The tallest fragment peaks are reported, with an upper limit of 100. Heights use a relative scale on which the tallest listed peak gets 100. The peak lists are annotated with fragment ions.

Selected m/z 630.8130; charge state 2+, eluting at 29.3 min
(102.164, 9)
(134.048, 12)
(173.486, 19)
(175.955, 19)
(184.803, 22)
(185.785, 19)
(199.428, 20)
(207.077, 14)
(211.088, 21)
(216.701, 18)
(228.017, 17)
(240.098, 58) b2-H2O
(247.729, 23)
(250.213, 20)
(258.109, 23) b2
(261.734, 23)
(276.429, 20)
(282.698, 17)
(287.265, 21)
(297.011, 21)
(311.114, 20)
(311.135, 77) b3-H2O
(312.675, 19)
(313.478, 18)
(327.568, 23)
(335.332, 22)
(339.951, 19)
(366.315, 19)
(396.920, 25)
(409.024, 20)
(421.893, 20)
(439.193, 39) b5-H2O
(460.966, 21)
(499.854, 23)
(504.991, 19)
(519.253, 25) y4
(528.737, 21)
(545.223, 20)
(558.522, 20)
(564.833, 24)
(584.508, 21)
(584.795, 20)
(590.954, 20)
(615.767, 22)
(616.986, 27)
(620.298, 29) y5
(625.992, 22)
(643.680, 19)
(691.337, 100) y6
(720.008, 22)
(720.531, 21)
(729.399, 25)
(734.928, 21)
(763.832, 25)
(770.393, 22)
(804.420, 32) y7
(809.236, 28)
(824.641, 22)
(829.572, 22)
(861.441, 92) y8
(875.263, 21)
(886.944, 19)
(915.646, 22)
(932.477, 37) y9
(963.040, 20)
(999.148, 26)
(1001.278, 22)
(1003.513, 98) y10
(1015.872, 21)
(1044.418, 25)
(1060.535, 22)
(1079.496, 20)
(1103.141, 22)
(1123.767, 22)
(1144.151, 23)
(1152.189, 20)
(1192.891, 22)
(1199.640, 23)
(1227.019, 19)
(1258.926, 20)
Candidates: {"EQAAGLATSQER": "99%"}
Mods: none
Chemical formula: C50H85N17O21
Backbone bonds with an ion: 7 of 11
Protein match: CBM20 domain-containing protein (CHLRE_11g467712v5, A0A2K3D7T6)
Measured neutral mass: 1259.611 Da
Order not shown by the fragments: E1-Q2, S9-R12

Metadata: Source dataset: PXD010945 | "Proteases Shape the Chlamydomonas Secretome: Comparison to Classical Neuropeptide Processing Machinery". The origin of the sample is Chlamydomonas reinhardtii. Sample details: material: soluble secretome of mating gametes; extract: SDS-PAGE gel slice, tryptic digest. The peptides result from digestion with trypsin. Run on Orbitrap Fusion.